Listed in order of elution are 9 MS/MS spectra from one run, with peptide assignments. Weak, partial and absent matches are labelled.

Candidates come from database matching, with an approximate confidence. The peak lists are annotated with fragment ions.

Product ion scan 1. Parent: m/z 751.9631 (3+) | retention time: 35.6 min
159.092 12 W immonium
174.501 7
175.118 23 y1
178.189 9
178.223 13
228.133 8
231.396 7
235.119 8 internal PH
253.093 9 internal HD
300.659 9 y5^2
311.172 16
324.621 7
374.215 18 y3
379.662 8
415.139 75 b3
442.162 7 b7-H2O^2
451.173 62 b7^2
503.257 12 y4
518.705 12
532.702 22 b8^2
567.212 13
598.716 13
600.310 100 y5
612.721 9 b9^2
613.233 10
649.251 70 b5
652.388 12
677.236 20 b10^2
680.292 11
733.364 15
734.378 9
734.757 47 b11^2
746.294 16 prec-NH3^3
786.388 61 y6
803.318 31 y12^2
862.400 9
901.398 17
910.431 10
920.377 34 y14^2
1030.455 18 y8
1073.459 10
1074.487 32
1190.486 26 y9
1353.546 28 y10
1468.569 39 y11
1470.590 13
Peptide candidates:
- C[Pyro-carbamidomethyl]RDPHHDYC[Carbamidomethyl]EDWPEAQR | moderate

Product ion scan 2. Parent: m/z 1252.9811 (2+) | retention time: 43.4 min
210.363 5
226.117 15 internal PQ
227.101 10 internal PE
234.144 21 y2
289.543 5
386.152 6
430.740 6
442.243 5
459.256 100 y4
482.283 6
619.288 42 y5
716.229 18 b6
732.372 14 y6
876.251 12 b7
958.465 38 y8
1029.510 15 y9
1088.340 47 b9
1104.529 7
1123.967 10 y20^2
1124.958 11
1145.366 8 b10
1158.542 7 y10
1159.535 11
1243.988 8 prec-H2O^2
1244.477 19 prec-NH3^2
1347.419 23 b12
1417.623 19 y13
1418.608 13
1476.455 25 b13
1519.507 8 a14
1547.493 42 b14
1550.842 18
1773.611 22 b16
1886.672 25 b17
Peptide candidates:
- C[Pyro-carbamidomethyl]DGERDC[Carbamidomethyl]PDGSDEAPEIC[Carbamidomethyl]PQSK | moderate

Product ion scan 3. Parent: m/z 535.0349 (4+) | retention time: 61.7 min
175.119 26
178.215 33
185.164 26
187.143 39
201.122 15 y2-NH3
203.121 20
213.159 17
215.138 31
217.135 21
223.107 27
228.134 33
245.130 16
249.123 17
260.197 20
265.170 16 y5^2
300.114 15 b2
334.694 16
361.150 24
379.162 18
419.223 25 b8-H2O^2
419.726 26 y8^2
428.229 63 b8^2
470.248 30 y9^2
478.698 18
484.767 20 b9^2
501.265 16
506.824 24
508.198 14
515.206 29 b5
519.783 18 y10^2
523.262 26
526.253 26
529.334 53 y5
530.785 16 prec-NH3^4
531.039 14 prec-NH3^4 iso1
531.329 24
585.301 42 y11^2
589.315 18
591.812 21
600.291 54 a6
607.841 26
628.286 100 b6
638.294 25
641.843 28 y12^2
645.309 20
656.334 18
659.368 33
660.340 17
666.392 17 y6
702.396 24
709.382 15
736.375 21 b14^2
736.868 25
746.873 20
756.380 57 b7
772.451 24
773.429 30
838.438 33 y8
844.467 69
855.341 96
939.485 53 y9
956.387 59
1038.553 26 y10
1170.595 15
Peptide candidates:
- C[Pyro-carbamidomethyl]RSAGIKVIMVTGDHPITAK | moderate

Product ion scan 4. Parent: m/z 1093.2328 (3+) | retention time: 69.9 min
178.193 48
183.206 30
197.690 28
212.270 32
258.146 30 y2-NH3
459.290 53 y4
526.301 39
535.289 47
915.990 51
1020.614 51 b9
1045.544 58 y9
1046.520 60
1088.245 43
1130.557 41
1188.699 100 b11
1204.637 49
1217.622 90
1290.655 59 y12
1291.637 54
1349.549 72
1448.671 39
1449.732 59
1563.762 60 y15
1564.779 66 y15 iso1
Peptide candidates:
- KKPTPIQLNPAPDGSAVN[Deamidated]GTSSAETNLEALQK | low

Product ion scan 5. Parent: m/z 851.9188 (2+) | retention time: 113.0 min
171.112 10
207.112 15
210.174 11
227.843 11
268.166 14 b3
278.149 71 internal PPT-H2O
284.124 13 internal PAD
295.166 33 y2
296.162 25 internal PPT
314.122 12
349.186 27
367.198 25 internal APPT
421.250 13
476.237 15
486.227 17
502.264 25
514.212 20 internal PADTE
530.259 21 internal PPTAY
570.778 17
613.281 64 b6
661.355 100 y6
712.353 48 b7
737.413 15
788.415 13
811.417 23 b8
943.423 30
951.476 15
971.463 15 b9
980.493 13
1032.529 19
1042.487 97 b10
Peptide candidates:
- VPADTEVVC[Carbamidomethyl]APPTAYI | high
Mods: carbamidomethylation on C9 | Molecular formula: C76H119N17O25S | Explained intensity: 67% | Residues the ladder does not order: V1-A3, D4-E6, P11-A14, Y15-I16

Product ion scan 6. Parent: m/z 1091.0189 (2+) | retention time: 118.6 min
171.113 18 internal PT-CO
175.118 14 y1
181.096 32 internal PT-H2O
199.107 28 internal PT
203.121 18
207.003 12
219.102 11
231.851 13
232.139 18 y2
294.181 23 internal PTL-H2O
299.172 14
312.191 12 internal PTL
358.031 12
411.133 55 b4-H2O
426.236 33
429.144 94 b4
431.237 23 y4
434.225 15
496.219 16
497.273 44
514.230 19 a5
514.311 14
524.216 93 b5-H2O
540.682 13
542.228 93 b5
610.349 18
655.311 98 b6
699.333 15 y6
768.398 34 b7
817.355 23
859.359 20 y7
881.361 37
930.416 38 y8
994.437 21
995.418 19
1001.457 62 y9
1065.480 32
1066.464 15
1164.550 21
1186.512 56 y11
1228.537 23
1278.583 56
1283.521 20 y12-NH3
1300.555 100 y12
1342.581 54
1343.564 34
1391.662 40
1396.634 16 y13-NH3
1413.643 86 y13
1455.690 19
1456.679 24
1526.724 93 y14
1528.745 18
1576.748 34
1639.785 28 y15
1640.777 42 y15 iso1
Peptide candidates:
- C[Pyro-carbamidomethyl]SPTLLLLNGQAAC[Carbamidomethyl]HMAQGR | moderate

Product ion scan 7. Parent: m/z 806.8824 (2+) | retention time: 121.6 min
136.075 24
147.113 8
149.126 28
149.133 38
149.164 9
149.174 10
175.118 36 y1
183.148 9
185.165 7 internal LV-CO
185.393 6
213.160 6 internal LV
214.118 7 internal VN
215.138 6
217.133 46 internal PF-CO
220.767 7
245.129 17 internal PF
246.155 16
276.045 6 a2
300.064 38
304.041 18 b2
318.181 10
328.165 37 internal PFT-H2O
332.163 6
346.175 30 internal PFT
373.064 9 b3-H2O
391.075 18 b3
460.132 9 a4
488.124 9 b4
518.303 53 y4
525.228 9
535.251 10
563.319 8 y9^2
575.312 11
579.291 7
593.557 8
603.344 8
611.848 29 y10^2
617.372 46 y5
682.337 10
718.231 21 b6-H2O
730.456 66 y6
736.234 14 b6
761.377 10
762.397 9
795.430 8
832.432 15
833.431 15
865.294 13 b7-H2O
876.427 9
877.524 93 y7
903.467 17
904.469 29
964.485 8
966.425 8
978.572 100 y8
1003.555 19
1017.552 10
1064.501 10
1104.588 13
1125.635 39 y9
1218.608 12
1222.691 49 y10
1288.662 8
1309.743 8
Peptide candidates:
- C[Pyro-carbamidomethyl]C[Carbamidomethyl]SPFTFLVNTKR | high
Mods: cyclised carbamidomethylation on C1 and carbamidomethylation on C2 | Explained intensity: 62% | Residues the ladder does not order: C1-C2, N10-K12

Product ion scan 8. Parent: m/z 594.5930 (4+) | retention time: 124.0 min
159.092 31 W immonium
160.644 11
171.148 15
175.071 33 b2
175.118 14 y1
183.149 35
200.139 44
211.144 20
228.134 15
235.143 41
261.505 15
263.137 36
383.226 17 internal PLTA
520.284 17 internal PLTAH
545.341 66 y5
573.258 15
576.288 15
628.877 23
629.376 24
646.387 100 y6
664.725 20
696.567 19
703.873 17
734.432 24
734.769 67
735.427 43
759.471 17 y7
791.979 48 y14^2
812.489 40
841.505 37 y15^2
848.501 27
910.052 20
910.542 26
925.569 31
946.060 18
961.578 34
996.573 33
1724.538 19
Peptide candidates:
- SSPLTAHVTGRIPLWLTGSLLR | high
Mods: none | Molecular formula: C108H179N31O29 | Explained intensity: 34% | Residues the ladder does not order: P3-H7, T9-W15, G18-L21

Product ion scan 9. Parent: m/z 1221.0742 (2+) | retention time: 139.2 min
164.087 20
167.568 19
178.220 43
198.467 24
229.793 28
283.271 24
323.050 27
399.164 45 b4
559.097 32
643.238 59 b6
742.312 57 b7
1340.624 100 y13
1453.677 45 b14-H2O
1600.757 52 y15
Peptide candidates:
- C[Pyro-carbamidomethyl]LAAEDVVFIGPDTHAIQAMGDK | very low

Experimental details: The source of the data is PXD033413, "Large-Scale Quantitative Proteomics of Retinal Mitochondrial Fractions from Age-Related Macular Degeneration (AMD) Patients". In terms of species, the sample is from Homo sapiens. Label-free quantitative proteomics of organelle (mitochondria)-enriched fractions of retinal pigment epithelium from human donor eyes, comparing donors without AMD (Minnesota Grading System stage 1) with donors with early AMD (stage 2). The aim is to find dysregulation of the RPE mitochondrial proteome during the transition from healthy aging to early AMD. The sample was digested using trypsin. Instrument | Orbitrap Fusion Lumos.